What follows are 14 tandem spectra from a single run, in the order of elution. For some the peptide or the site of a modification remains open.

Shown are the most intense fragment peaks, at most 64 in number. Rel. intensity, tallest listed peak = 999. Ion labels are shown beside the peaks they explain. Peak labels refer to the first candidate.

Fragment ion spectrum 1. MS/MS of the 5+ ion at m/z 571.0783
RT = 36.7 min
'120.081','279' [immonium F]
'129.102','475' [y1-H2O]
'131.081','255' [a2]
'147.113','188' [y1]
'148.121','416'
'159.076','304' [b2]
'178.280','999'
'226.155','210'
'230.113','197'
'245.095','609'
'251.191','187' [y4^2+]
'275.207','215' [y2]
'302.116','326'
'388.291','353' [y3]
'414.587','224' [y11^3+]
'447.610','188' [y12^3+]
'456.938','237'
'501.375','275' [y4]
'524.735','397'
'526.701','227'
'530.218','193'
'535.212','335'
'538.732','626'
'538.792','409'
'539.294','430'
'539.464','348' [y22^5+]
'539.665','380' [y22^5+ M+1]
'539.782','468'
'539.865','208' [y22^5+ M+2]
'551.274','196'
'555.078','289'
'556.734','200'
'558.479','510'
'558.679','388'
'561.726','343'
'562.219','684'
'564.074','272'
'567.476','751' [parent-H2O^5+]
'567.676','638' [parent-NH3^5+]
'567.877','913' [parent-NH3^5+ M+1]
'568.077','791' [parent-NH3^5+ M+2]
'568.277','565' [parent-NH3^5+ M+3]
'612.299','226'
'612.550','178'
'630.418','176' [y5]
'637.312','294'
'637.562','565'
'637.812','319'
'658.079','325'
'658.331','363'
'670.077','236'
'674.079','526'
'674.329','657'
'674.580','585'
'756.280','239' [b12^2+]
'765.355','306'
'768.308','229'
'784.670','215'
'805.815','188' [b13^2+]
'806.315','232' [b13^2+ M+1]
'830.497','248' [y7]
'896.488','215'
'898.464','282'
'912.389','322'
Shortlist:
#1 GTFTM[Oxidation]HM[Oxidation]DHYEEVPKSVAEEIIKK (fairly confident)

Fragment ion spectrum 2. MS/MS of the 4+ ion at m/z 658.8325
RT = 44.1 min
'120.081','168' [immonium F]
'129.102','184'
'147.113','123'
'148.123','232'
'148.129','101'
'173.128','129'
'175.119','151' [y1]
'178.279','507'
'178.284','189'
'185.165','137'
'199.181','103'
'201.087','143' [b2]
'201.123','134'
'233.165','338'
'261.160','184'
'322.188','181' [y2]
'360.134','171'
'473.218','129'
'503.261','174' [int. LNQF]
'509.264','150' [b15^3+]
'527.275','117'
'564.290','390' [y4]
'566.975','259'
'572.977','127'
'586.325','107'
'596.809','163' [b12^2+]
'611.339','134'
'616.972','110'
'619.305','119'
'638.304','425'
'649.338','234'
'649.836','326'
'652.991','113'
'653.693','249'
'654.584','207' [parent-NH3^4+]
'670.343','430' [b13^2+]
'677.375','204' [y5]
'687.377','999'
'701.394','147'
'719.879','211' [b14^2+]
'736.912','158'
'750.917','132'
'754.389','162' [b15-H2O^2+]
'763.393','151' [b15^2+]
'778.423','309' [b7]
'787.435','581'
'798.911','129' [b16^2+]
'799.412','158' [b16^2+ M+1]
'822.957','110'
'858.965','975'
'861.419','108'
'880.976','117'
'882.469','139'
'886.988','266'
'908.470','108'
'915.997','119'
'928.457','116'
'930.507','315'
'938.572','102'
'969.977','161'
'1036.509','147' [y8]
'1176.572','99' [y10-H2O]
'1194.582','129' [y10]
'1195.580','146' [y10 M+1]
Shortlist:
#1 AEQLKHATGGAQFVSAEETLNQFR (fairly confident)

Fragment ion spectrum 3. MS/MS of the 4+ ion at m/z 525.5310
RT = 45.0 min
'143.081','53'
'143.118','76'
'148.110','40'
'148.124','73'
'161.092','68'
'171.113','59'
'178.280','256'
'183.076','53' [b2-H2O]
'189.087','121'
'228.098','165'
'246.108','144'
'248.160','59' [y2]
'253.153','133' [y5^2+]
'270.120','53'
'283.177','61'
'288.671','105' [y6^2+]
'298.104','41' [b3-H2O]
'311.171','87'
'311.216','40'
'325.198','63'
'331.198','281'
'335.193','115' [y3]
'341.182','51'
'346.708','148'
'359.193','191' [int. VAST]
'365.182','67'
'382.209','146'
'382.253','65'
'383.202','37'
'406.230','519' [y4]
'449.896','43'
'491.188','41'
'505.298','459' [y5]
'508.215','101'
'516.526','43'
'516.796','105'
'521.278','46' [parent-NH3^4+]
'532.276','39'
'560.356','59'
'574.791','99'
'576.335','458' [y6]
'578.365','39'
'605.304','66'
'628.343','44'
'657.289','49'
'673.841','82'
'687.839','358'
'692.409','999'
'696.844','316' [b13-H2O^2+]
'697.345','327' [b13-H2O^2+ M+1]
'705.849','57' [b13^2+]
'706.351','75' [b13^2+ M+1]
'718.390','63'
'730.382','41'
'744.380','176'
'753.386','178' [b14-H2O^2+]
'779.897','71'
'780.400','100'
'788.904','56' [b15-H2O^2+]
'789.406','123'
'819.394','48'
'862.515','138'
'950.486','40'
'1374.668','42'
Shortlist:
#1 EADYTLLLHAGPEIAVASTK (fairly confident)

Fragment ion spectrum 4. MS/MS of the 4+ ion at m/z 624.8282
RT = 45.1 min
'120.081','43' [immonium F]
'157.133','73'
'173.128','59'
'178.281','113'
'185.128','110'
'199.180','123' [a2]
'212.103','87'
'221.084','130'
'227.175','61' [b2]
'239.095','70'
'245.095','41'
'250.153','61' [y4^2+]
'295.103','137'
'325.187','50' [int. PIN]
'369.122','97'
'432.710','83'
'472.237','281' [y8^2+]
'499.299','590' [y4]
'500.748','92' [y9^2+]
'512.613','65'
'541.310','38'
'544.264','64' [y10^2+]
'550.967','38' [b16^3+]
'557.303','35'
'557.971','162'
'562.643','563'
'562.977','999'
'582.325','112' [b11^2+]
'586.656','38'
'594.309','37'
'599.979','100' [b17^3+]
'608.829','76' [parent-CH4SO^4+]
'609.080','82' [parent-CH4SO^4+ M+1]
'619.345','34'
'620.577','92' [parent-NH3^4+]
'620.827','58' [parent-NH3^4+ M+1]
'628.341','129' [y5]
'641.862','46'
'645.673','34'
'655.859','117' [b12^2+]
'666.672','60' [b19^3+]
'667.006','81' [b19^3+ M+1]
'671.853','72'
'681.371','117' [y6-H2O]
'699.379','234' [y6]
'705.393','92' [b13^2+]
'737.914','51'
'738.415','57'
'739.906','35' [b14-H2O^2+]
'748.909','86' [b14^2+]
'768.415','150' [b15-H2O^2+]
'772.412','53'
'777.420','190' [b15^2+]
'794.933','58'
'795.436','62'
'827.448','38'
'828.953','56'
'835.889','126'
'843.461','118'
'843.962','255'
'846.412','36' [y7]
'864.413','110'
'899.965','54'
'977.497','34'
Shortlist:
#1 LLVDKGHTDIAFVSGPM[Oxidation]AEPINR (fairly confident)

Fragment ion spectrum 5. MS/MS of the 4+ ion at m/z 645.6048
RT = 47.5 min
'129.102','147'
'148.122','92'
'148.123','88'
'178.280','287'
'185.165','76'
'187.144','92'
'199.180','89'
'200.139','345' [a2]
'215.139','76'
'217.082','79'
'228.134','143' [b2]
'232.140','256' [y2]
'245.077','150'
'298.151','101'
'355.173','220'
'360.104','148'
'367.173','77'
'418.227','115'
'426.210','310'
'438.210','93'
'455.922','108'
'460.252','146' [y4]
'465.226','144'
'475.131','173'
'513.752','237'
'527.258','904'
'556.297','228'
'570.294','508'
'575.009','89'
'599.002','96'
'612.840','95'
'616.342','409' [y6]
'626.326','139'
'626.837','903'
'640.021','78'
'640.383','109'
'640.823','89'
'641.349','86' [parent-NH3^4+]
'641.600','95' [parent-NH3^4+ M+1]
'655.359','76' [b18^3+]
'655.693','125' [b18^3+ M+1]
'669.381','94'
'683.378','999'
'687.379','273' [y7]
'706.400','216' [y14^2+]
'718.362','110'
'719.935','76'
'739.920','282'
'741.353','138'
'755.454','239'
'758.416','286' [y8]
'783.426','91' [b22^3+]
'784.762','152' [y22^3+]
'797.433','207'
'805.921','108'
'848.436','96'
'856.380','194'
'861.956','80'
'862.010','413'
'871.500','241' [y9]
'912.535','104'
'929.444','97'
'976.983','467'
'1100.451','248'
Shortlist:
#1 NLEQLKTHGFPTDKVLAAGVIDGR (fairly confident)

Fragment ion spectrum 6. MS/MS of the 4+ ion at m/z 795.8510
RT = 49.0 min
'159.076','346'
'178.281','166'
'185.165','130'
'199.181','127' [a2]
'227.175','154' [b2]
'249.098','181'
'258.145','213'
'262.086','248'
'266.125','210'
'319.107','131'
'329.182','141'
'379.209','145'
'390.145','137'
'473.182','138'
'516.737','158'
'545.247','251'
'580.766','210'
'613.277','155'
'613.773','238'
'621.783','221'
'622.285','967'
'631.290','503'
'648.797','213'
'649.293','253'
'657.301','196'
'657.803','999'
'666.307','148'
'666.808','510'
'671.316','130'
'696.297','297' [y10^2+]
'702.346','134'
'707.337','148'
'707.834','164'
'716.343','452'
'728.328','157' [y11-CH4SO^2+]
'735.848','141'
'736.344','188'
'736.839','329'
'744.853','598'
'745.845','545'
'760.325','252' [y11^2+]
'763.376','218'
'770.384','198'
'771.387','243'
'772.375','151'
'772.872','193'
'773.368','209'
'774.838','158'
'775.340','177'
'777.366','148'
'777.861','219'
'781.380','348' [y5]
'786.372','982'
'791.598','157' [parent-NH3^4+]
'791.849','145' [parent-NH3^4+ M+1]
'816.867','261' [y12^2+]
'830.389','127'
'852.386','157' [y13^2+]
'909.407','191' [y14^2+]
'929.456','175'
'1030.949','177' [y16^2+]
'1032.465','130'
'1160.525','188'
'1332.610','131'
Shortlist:
#1 ILVM[+15.9949]NEDGTMNENALQYQGM[+15.9949]DRFEC[+71.0371]R (tentative)
#2 ILVMNEDGTM[+15.9949]NENALQYQGM[+15.9949]DRFEC[+71.0371]R (tentative)

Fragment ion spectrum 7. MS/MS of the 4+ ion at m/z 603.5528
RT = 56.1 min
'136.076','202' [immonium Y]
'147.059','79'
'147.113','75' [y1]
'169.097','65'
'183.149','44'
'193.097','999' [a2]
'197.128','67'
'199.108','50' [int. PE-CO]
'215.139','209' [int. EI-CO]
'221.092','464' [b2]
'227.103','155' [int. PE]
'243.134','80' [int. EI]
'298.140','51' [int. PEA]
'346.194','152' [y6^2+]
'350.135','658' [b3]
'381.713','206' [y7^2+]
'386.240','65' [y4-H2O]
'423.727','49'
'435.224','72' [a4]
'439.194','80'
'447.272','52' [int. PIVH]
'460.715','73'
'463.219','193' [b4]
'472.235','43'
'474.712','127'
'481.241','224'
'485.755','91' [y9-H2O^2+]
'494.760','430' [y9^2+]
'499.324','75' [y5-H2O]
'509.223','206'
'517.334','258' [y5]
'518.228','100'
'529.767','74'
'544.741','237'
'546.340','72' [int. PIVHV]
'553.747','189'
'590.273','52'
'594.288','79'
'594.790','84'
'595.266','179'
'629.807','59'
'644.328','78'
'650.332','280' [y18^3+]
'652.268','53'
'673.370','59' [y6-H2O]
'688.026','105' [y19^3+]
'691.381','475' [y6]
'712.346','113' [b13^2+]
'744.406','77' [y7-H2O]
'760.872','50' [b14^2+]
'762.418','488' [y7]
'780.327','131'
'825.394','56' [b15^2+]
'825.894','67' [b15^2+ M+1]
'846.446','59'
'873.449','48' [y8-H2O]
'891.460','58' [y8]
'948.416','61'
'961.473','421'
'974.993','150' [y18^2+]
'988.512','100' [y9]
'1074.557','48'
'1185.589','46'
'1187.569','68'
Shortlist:
#1 GYEIPIVHVNADDPEAC[+71.0371]LSAVK (fairly confident)

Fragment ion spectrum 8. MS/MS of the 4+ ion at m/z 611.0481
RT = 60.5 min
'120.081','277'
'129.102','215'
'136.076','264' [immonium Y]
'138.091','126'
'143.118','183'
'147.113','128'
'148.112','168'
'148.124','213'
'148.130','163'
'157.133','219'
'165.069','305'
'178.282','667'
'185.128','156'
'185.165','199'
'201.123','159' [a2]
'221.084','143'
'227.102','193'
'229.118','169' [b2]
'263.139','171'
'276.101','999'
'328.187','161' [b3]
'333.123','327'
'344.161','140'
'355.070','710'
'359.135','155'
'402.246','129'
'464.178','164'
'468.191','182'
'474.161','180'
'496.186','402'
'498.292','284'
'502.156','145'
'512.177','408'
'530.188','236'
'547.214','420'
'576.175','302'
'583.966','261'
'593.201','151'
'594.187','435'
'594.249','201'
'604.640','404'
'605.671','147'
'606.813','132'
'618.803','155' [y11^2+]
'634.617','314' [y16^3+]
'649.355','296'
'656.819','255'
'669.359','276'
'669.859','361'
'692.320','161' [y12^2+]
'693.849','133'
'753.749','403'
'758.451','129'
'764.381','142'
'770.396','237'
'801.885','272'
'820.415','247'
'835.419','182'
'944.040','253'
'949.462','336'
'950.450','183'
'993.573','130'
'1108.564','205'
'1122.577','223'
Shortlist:
#1 VEVVIPEEYM[Oxidation]GDIM[Oxidation]GDITSRR (fairly confident)

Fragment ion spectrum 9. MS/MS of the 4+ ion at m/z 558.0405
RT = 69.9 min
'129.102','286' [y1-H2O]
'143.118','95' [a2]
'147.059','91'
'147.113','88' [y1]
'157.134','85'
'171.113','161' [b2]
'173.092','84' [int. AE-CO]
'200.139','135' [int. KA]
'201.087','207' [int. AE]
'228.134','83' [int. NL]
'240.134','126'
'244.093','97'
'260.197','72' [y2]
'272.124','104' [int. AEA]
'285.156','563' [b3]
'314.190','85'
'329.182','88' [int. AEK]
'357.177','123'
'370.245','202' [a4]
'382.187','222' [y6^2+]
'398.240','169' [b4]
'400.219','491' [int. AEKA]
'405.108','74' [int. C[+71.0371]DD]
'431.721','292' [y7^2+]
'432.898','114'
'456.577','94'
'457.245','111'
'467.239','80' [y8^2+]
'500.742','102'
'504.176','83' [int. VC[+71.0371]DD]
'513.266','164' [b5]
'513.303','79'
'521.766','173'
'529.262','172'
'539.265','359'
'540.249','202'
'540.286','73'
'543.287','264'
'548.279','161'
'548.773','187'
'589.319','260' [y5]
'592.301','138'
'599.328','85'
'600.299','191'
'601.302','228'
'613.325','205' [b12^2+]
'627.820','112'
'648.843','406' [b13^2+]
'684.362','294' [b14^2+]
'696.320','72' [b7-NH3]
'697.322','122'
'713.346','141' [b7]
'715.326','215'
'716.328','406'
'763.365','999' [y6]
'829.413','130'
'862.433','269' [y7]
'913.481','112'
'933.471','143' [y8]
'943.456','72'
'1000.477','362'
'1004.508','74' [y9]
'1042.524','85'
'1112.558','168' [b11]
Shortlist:
#1 LGNLDAEKAEAIAAVC[+71.0371]DDVLK (fairly confident)

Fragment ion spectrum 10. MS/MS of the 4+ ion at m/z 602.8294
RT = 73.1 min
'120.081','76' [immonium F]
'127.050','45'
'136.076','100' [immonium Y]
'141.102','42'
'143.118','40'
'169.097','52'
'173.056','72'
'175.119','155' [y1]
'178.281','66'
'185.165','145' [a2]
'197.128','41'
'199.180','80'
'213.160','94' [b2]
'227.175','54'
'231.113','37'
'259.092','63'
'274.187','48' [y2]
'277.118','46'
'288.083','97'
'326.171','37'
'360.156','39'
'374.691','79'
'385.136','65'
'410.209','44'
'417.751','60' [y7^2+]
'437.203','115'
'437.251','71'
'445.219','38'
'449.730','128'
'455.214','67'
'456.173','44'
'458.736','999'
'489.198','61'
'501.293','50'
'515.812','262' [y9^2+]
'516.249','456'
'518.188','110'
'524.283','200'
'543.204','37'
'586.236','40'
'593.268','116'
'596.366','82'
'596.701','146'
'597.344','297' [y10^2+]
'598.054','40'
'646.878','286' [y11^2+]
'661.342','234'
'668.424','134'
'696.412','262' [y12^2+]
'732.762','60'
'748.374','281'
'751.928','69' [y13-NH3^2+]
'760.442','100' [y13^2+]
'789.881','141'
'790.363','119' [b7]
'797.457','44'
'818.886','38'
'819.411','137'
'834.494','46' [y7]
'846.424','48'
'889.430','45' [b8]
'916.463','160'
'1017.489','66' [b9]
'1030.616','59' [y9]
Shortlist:
#1 IVGEFEDVQVVYPVHLNPVVR (confident)

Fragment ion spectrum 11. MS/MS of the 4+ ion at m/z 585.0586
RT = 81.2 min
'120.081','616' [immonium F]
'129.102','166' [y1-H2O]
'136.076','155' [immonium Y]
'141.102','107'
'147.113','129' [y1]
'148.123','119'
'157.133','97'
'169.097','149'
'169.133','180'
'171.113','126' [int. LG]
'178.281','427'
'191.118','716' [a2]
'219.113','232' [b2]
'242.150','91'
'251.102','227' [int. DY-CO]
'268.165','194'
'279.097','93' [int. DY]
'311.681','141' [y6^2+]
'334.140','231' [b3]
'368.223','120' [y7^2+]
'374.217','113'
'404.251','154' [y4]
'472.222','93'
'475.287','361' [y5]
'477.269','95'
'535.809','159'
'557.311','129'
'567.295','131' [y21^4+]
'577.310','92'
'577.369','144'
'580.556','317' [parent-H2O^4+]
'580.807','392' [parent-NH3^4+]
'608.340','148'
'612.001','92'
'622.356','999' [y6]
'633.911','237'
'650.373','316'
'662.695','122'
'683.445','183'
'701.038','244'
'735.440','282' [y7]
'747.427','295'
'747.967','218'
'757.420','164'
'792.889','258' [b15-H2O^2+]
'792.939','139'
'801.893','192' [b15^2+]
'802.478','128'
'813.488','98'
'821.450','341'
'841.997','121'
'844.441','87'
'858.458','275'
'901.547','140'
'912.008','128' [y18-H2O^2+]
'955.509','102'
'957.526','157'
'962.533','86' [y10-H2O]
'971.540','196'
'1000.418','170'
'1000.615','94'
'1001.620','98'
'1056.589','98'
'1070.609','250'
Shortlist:
#1 AFDYPLHLGITESGTLFAGTVK (fairly confident)

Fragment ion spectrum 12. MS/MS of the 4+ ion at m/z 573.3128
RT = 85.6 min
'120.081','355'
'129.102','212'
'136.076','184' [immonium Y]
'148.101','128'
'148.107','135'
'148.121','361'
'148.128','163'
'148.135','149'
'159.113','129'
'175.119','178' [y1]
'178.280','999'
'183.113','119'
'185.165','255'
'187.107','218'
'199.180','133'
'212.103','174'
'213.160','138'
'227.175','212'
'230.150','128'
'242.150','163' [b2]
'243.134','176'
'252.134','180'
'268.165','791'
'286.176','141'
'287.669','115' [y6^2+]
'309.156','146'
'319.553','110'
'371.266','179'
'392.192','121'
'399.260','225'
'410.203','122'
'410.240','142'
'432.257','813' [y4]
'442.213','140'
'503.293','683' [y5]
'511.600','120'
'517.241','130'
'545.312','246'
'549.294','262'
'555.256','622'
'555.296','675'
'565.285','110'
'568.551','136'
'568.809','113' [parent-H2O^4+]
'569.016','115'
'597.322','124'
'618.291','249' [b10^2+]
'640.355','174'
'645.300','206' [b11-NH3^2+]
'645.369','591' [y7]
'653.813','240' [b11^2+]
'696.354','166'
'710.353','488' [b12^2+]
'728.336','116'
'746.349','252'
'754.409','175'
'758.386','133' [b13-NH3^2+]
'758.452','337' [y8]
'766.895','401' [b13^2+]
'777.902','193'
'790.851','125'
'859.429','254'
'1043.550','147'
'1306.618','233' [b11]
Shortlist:
#1 LQKLETEDYDAIILAAAGLSR (confident)

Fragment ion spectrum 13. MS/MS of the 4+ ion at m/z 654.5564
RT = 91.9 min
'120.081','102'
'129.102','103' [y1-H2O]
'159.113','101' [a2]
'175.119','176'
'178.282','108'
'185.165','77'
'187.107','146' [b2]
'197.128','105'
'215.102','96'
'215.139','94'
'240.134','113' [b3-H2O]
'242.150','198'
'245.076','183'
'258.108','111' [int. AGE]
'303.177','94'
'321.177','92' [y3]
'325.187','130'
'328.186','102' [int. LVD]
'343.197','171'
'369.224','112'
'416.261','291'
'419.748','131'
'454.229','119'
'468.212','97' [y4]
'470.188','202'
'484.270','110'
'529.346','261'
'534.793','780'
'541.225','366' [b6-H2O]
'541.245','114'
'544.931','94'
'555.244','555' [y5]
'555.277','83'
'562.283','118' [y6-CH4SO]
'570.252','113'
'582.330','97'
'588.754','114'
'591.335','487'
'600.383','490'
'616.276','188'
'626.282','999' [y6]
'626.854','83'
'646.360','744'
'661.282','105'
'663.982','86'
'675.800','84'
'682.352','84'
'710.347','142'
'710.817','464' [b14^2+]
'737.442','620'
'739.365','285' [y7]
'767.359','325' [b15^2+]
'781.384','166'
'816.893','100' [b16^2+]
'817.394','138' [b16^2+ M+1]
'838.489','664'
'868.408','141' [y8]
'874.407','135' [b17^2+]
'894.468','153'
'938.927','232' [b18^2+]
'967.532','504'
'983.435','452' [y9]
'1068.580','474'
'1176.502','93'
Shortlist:
#1 VSAGEDDTSKDMLALVDELASM[Oxidation]SSK (fairly confident)

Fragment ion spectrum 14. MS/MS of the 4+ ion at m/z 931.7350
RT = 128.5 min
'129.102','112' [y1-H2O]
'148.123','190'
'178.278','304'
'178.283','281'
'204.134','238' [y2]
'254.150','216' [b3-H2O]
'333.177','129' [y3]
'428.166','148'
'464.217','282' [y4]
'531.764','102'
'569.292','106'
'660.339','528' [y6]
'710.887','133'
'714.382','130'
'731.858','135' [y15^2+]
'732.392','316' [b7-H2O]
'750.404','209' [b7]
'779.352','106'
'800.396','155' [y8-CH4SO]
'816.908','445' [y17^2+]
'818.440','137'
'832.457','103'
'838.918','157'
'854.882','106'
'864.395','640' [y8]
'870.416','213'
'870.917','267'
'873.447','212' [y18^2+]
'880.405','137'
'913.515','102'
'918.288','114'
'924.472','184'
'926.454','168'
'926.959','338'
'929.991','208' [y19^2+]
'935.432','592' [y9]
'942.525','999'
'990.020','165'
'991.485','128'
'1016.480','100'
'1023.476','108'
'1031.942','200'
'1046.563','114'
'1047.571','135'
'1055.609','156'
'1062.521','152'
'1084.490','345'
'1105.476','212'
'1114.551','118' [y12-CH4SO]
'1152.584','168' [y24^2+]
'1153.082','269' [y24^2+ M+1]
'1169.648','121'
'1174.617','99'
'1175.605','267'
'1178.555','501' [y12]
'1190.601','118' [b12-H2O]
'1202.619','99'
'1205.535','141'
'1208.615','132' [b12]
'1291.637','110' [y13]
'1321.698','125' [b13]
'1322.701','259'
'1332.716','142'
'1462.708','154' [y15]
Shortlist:
#1 ASIYTTISNSVAIVTDGTAILGLGNIGSVAGM[Oxidation]PVMEGK (fairly confident)

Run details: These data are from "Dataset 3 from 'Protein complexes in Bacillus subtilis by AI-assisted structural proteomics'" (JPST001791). The sample was obtained from Bacillus subtilis subsp. subtilis str. 168. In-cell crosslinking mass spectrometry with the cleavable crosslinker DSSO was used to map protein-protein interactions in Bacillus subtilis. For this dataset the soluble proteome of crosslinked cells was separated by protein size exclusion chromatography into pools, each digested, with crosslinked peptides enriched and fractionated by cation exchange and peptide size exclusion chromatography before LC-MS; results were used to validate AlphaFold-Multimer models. Experimental condition: strain: 168; material: cells, soluble proteome; treatment: in-cell crosslinking with DSSO; extract: crosslinked peptides enriched by cation exchange and size exclusion chromatography. For digestion, trypsin was used. Data acquired on Orbitrap Fusion Lumos.